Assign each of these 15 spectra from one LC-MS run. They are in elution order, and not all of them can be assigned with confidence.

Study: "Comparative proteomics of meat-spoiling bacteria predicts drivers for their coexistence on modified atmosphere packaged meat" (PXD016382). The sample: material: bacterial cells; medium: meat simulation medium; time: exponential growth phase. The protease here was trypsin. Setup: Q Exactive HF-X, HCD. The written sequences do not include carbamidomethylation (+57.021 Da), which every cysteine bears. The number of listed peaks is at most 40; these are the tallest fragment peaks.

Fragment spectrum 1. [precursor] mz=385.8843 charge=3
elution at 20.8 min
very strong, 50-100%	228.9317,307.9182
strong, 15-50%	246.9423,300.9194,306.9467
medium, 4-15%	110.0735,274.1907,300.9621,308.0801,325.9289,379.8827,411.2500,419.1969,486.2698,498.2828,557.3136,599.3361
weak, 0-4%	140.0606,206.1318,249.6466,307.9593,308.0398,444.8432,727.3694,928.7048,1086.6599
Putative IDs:
#1 IRDTATSHVR (prob. 90%)
Calculated monoisotopic mass: 1154.6156 Da
Matched intensity: 15%
Backbone bonds with an ion: 5 of 9
What each peak is: H immonium at 110.07, y3²⁺ at 206.13, y4²⁺ at 249.65, y2 at 274.19, prec-H2O³⁺ at 379.88, y3 at 411.25, b4 at 486.27, y4 at 498.28, b5 at 557.31, y5 at 599.34, b7-H2O at 727.37

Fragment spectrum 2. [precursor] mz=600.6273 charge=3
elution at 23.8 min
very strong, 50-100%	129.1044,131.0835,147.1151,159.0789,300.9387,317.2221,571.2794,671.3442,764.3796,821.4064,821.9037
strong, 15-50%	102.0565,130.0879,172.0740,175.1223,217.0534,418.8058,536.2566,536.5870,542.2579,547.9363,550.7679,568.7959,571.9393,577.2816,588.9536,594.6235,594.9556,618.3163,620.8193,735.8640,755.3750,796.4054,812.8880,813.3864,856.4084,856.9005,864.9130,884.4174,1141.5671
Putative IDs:
#1 ASNGETVEKEHGEDGIK (prob. 99%)
Calculated monoisotopic mass: 1798.8333 Da
Matched intensity: 73%
Backbone bonds with an ion: 12 of 16
What each peak is: E immonium at 102.06, y1-H2O at 129.10, y1-NH3 at 130.09, a2 at 131.08, y1 at 147.12, b2 at 159.08, internal NG at 172.07, y3 at 317.22, y15³⁺ at 547.94, y10²⁺ at 571.28, prec-H2O³⁺ at 594.62, prec-NH3³⁺ at 594.96, y6 at 618.32, y11²⁺ at 620.82, y12²⁺ at 671.34, y13²⁺ at 735.86, y7 at 755.38, y14²⁺ at 764.38, y15-NH3²⁺ at 812.89, y15²⁺ at 821.41, y15²⁺+i at 821.90, y16-NH3²⁺ at 856.41, y16²⁺ at 864.91, y8 at 884.42, y10 at 1141.57

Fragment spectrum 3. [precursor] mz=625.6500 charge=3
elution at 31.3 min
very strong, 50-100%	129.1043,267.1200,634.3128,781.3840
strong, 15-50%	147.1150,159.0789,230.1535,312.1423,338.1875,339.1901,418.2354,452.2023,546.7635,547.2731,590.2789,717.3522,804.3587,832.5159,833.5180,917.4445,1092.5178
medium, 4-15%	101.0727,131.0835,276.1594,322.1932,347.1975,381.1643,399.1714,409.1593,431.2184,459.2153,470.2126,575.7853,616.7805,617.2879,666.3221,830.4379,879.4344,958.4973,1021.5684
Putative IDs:
#1 KQTETEIQLGNQEDNK (prob. 90%)
Calculated monoisotopic mass: 1873.9017 Da
Matched intensity: 24%
Backbone bonds with an ion: 6 of 15
From protein: Glyoxalase (CKN69_01230, A0A7Z8D343)
Protein positions: 37-52
Species: Carnobacterium divergens
What each peak is: Q immonium at 101.07, y1-H2O at 129.10, y2²⁺ at 131.08, y1 at 147.12, b6 at 717.35, y7 at 804.36, b7 at 830.44, y8 at 917.44, b8 at 958.50

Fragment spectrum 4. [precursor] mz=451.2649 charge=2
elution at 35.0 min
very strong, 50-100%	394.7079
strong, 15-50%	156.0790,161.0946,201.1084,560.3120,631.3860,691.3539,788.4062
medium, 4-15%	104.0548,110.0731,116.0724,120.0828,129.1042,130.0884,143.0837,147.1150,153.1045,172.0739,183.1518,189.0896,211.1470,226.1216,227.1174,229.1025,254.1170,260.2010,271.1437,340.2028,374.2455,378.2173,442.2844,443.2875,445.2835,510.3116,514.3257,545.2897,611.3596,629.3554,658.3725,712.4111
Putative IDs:
#1 NGVSVANLK (prob. 90%)
Calculated monoisotopic mass: 900.5029 Da
Matched intensity: 17%
Backbone bonds with an ion: 6 of 8
What each peak is: y1-H2O at 129.10, y1-NH3 at 130.09, y1 at 147.12, b2 at 172.07, b3-NH3 at 254.12, y2 at 260.20, b3 at 271.14, y3 at 374.25, y4 at 445.28, y6 at 631.39

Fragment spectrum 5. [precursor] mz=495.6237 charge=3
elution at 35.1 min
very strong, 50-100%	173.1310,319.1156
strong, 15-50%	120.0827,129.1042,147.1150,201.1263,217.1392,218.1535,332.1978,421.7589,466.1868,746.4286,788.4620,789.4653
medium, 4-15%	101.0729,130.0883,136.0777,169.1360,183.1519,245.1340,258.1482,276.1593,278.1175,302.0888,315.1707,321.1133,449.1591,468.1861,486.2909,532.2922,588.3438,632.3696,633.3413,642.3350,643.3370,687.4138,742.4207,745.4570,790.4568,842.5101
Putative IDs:
#1 LKGDTTRPLVQEK (prob. 90%)
Calculated monoisotopic mass: 1483.8358 Da
Matched intensity: 7%
Backbone bonds with an ion: 3 of 12
From protein: Shikimate kinase (aroK, A0AAW8R6F5)
Protein positions: 110-122
Species: Carnobacterium divergens
What each peak is: y1-NH3 at 130.09, y1 at 147.12, b5²⁺ at 258.15, y2 at 276.16

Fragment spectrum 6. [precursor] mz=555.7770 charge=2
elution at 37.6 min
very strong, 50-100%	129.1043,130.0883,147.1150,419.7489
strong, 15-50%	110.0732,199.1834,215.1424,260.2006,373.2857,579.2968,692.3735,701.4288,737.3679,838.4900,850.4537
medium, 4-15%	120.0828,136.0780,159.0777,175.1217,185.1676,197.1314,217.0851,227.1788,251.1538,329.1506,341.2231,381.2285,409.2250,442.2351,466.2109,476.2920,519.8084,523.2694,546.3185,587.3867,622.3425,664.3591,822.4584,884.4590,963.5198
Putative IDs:
#1 TDVM[+15.9949]MITQR (prob. 60%)
#2 TDVMM[+15.9949]ITQR (prob. 30%)
From protein: DNA topoisomerase 4 subunit A (parC, A0AAW8RC34)
Protein positions: 712-720
Species: Carnobacterium divergens
What each peak is, assuming the first: y1 at 175.12, b2 at 217.09

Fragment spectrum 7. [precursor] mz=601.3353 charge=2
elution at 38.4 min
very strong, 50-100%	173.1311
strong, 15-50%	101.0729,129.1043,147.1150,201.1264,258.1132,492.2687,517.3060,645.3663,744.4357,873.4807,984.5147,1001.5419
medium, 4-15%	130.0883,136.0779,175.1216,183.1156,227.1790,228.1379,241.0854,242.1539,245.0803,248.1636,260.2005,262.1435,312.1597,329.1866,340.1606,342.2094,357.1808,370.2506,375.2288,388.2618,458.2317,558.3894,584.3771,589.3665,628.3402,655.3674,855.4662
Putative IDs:
#1 SLQEVQEQLK (prob. 99%)
Calculated monoisotopic mass: 1200.6350 Da
Matched intensity: 83%
Backbone bonds with an ion: 8 of 9
What each peak is: Q immonium at 101.07, y1-H2O at 129.10, y1-NH3 at 130.09, y1 at 147.12, a2 at 173.13, b2-H2O at 183.12, b2 at 201.13, internal VQ at 228.14, internal LQ at 242.15, internal QE at 258.11, y2 at 260.20, b3-NH3 at 312.16, b3 at 329.19, internal QEV at 357.18, y3-H2O at 370.25, y3 at 388.26, b4 at 458.23, y8-H2O²⁺ at 492.27, y4 at 517.31, y5-NH3 at 628.34, y5 at 645.37, y6 at 744.44, y7-H2O at 855.47, y7 at 873.48, y8-NH3 at 984.51, y8 at 1001.54

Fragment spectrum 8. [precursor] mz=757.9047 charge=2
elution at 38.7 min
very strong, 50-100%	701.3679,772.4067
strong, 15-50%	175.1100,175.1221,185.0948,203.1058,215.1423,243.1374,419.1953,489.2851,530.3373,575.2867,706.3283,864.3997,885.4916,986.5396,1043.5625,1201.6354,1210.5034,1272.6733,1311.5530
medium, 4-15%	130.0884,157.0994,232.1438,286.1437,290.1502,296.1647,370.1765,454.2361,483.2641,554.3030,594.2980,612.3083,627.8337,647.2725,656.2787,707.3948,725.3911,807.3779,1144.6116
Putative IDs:
#1 EIAGTGTIAPDGTVGR (prob. 99%)
Calculated monoisotopic mass: 1513.7736 Da
Matched intensity: 61%
Backbone bonds with an ion: 11 of 15
What each peak is: internal VG at 157.10, y1 at 175.12, a2 at 215.14, y2 at 232.14, b2 at 243.14, b3-H2O at 296.16, b5-H2O at 454.24, y5 at 489.29, b7-H2O at 612.31, y14-H2O²⁺ at 627.83, y7 at 701.37, b8-H2O at 725.39, y8 at 772.41, y9 at 885.49, y10 at 986.54, y11 at 1043.56, y12 at 1144.61, y13 at 1201.64, y14 at 1272.67

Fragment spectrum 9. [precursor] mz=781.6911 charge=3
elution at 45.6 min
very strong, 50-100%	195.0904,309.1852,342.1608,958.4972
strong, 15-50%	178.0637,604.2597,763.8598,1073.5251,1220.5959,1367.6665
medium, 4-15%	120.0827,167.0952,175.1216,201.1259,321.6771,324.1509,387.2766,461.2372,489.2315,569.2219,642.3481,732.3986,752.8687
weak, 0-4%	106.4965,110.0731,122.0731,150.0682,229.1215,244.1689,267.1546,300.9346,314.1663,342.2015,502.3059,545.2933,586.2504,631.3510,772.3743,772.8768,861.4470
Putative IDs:
#1 EVLVEMHGNNGSM[+15.9949]DGDPPAAMR (prob. 40%)
#2 EVLVEM[+15.9949]HGNNGSMDGDPPAAMR (prob. 20%)
What each peak is, assuming the first: H immonium at 110.07, y1 at 175.12, a2 at 201.13, b2 at 229.12, y6²⁺ at 321.68, y5 at 545.29, y6 at 642.35
Probably mixed in: GHFFDPETEDVIR [z=2] - b2 at 195.09, b3 at 342.16, y3 at 387.28, b4 at 489.23, y4 at 502.31, b5 at 604.26, y5 at 631.35, y6 at 732.40, y7 at 861.45, y8 at 958.50, y9 at 1073.53, y10 at 1220.60, y11 at 1367.67

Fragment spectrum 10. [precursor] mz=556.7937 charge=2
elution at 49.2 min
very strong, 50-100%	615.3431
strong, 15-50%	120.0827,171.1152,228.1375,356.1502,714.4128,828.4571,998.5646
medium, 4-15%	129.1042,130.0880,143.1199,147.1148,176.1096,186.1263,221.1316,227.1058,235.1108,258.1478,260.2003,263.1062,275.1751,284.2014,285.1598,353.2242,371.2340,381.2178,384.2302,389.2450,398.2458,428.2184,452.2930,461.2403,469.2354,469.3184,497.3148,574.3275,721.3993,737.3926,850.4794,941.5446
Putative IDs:
#1 FDLYLADQK (prob. 99%)
Calculated monoisotopic mass: 1111.5550 Da
Matched intensity: 26%
Backbone bonds with an ion: 6 of 8
What each peak is: F immonium at 120.08, y1-H2O at 129.10, y1-NH3 at 130.09, y1 at 147.11, a2 at 235.11, y2-NH3 at 258.15, b2 at 263.11, y2 at 275.18, internal LADQ at 428.22, y4 at 461.24, y5 at 574.33, y6 at 737.39, y7 at 850.48
Probably mixed in: LGLNVPEELK [z=2] - b2 at 171.12, y2 at 260.20, b3 at 284.20, y3 at 389.25, b4 at 398.25, b5 at 497.31, y5 at 615.34, y6 at 714.41, y7 at 828.46, y8 at 941.54, y9 at 998.56

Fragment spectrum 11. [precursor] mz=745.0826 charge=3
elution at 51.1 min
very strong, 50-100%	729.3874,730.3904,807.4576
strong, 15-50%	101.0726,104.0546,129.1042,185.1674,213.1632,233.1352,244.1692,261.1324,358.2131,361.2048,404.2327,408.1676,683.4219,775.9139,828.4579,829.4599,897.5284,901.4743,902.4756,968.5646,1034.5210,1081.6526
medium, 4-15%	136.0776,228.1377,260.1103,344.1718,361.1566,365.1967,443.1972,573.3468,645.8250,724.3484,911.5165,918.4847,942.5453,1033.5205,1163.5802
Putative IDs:
#1 KNLVEVPMVDSTIPHEVIGR (prob. 60%)
What each peak is: M immonium at 104.05, y7²⁺ at 404.23, y5 at 573.35, b6 at 683.42, y14²⁺ at 775.91, y7 at 807.46, b8 at 911.52

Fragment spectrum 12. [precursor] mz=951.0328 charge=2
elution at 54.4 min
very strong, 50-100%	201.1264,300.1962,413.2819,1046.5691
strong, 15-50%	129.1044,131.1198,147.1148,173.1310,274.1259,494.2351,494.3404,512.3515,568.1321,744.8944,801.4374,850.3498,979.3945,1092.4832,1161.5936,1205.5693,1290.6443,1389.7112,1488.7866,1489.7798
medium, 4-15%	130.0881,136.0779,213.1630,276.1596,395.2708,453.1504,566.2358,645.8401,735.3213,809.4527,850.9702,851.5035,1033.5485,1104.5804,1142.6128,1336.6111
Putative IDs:
#1 SIVLVVEDPKDVISMEK (prob. 99%)
Calculated monoisotopic mass: 1900.0227 Da
Matched intensity: 66%
Backbone bonds with an ion: 10 of 16
From protein: Recombination protein RecR (recR, A0AAW8R5T0)
Protein positions: 80-96
Species: Carnobacterium divergens
What each peak is: y1-H2O at 129.10, y1-NH3 at 130.09, y1 at 147.11, a2 at 173.13, b2 at 201.13, internal IV at 213.16, y2 at 276.16, b3 at 300.20, b4-H2O at 395.27, b4 at 413.28, y4 at 494.24, b5-H2O at 494.34, b5 at 512.35, y13²⁺ at 744.89, y14²⁺ at 801.44, y15²⁺ at 850.97, y9 at 1046.57, y10 at 1161.59, y11 at 1290.64, y12 at 1389.71, y13 at 1488.79, y13+i at 1489.78

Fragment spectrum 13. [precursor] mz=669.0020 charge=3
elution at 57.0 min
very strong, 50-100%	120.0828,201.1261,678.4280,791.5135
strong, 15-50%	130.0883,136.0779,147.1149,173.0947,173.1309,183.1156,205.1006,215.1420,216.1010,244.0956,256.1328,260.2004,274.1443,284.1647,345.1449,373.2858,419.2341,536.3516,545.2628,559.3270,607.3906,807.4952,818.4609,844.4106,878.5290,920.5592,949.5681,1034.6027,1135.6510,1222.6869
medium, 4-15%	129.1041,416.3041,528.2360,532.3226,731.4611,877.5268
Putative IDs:
#1 FGLAEEDYSWYLDLRK (prob. 60%)
What each peak is: F immonium at 120.08, y1-NH3 at 130.09, Y immonium at 136.08, y1 at 147.11, b2 at 205.10, y3 at 416.30, y13²⁺ at 844.41

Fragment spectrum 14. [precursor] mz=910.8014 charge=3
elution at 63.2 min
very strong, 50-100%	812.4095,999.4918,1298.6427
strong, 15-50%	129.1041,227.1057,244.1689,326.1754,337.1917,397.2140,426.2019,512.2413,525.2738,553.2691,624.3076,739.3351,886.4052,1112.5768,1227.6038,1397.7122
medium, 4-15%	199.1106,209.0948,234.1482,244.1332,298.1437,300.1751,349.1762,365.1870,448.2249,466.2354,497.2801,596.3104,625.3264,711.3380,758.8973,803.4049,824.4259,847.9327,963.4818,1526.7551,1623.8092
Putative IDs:
#1 EPGVTLEDVHYILNAANQM[+15.9949]FDIPK (prob. 60%)
What each peak is: a2 at 199.11, b2-H2O at 209.09, b2 at 227.11, y2 at 244.17, b4-H2O at 365.19, b5-H2O at 466.24

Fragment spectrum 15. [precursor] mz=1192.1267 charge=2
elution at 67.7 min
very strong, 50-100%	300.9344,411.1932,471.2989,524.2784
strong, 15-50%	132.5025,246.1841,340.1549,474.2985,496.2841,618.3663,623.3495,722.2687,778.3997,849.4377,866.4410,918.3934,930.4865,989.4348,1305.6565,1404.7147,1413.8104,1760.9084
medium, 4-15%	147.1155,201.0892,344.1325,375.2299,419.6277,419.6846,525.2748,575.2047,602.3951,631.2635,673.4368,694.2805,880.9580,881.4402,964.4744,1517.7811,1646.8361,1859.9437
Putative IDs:
#1 [-17.0265]-QVEAIVNEIVDQEEMAKVEVK (prob. 99%)
Calculated monoisotopic mass: 2382.1988 Da
Matched intensity: 50%
Backbone bonds with an ion: 14 of 20
From protein: Ribosomal silencing factor RsfS (rsfS, A0A4R9CG35)
Protein positions: 59-79
Species: Carnobacterium divergens
What each peak is: y1 at 147.12, internal EA at 201.09, y2 at 246.18, b3 at 340.15, y3 at 375.23, b4 at 411.19, y4 at 474.30, a5 at 496.28, b5 at 524.28, y5 at 602.40, b6 at 623.35, y6 at 673.44, b8 at 866.44, y15²⁺ at 880.96, y16²⁺ at 930.49, y11 at 1305.66, y12 at 1404.71, y14 at 1646.84, y15 at 1760.91, y16 at 1859.94